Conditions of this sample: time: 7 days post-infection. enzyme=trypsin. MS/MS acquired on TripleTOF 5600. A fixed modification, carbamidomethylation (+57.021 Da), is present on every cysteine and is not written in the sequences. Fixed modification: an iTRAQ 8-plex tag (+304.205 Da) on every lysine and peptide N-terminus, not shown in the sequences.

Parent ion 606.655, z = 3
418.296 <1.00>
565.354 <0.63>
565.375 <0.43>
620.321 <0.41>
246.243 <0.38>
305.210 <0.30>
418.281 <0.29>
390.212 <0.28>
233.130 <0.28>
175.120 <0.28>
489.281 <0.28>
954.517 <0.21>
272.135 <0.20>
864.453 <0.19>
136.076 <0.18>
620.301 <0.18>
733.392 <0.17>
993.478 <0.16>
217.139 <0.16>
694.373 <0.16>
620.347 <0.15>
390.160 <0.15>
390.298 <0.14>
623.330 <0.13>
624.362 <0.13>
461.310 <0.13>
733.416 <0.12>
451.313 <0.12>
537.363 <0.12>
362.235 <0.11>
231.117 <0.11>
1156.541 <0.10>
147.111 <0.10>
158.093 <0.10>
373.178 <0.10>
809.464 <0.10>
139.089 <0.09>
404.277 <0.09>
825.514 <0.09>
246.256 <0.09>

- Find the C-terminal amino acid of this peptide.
  R, that is, arginine.

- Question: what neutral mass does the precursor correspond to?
  Using (m/z − 1.00728) × 3, the mass is 1816.943 Da.

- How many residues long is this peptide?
  It has 12 residues.

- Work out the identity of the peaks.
  175.120 y1 +R, 390.212 y3 +TN, 489.281 y4 +V, 620.321 y5 +M, 733.392 y6 +L, 864.453 y7 +M, 993.478 y8 +E, 1156.541 y9 +Y, 418.296 b1 +I, 565.375 b2 +F, 954.517 b5 +PYE, 158.093 y1-NH3, 272.135 y2-NH3, 373.178 y3-NH3, 390.298 a1, 537.363 a2, 231.117 int. MV, 136.076 Y immonium

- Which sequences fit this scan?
  IFPYEMLMVTNR
Estimated probability: 0.99

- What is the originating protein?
  Actin binding LIM protein 1 (ABLIM1, A0ABI7WTD5), residues 767 to 778.

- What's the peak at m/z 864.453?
  That peak, m/z 864.453, is y7: the last 7 residues (MLMVTNR), charge 1+.